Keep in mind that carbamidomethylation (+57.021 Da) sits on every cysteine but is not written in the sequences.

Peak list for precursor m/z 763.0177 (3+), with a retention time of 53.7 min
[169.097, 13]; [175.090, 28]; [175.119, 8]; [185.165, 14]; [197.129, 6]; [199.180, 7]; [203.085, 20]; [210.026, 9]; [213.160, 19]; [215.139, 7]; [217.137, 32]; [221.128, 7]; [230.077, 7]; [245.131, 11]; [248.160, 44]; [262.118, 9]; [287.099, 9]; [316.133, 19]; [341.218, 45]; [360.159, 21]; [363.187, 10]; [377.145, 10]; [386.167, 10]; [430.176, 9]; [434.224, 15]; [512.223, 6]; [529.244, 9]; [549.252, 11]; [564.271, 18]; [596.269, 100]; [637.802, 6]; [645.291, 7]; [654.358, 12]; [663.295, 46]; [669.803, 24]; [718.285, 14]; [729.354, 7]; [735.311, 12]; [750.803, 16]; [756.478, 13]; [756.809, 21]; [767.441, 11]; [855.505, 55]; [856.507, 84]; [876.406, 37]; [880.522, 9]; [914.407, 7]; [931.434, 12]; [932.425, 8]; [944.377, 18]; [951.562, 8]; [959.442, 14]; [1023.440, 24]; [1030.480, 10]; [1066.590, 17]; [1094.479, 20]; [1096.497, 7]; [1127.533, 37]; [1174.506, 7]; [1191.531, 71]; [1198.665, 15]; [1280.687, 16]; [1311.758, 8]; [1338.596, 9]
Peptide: AMFNDGVLTFPAM[Oxidation]NVNDADTK
Confidence in the match: firm
Other contenders: none in contention
PTMs: oxidation on M13
Chemical formula: C98H151N25O34S2
Monoisotopic mass: 2286.0297 Da
Intensity explained: 61%
From protein: Adenosylhomocysteinase (ahcY, P74008)
Location: 167-187
Organism: Synechocystis sp.
Residues the ladder does not order: A1-M2, F3-V7, L8-T9, N14-V15, T20-K21
Interpreted peaks: int PA (169.097), a2 (175.090), int VL-CO (185.165), int LT-H2O (197.129), b2 (203.085), int VL (213.160), int LT (215.139), int ND (230.077), y2 (248.160), int FN (262.118), int NDG (287.099), int PAM[Oxidation] (316.133), y3 (363.187), int FND (377.145), int NDGV (386.167), int PAM[Oxidation]N (430.176), y4 (434.224), y9++ (512.223), int PAM[Oxidation]NV (529.244), y5 (549.252), y11-CH4SO++ (564.271), y11++ (596.269), y12-CH4SO++ (637.802), y6 (663.295), y12++ (669.803), b7-NH3 (718.285), b7 (735.311), y8 (876.406), b9-H2O (931.434), b9-NH3 (932.425), y9-CH4SO (959.442), y9 (1023.440), y10-CH4SO (1030.480), y10 (1094.479), y11-CH4SO (1127.533), y11-NH3 (1174.506), y11 (1191.531), y12 (1338.596)

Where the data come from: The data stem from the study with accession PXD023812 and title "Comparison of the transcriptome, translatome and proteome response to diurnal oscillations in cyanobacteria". Material from Synechocystis sp. PCC 6803 substr. GT-I was analysed. Experimental condition: strain: PCC 6803 substrain GT-I; material: cells; medium: BG-11; setting: turbidostat photobioreactor, artificial day-night light regime, 7% CO2. Proteins were cut into peptides with trypsin. Spectra from Q Exactive HF, fragmentation method HCD.